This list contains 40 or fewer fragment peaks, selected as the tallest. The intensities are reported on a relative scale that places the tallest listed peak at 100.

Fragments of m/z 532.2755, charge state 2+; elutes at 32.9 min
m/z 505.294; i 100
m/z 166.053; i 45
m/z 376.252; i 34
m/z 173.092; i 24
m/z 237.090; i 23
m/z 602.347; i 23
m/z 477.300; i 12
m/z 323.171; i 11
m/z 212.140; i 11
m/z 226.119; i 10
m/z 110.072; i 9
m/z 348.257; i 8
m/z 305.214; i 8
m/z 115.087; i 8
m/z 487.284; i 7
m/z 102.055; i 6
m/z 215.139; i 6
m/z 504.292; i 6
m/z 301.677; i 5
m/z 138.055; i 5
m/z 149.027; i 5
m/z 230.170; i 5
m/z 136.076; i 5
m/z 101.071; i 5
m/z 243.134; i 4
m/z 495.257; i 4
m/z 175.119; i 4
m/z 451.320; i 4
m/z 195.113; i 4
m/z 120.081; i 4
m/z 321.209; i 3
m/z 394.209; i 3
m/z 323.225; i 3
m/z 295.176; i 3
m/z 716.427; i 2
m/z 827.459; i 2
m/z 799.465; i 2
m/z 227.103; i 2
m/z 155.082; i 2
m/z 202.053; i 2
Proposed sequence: [TMTpro]-AEPPQAM[Oxidation] - firm
Modified residues: a TMTpro tag on the N-terminus and oxidation on M7; Molecular formula: C39[13C]7H75N9[15N]2O15S; Monoisotopic mass: 1062.5340 Da; Matched intensity: 78%; Taxon: Homo sapiens; Precursor neutral mass: 1062.536 Da; Stretches of unproven order: P4-Q5
Peak annotations: 505.294 is b2, 166.053 is y1, 376.252 is b1, 173.092 is y2-CH4SO, 237.090 is y2, 602.347 is b3, 477.300 is a2, 323.171 is int(PPQ), 226.119 is int(PQ), 348.257 is a1, 305.214 is intact tag, 487.284 is b2-H2O, 102.055 is E immonium, 101.071 is Q immonium, 495.257 is y5-CH4SO, 195.113 is int(PP), 394.209 is int(PPQA), 827.459 is b5, 799.465 is a5, 227.103 is int(EP)

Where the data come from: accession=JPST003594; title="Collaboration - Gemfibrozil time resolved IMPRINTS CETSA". The analysed material came from Homo sapiens. Experimental condition: strain: PC3; fraction: 18. The proteins had been digested by trypsin. The spectra come from Q Exactive, and fragmentation was by HCD.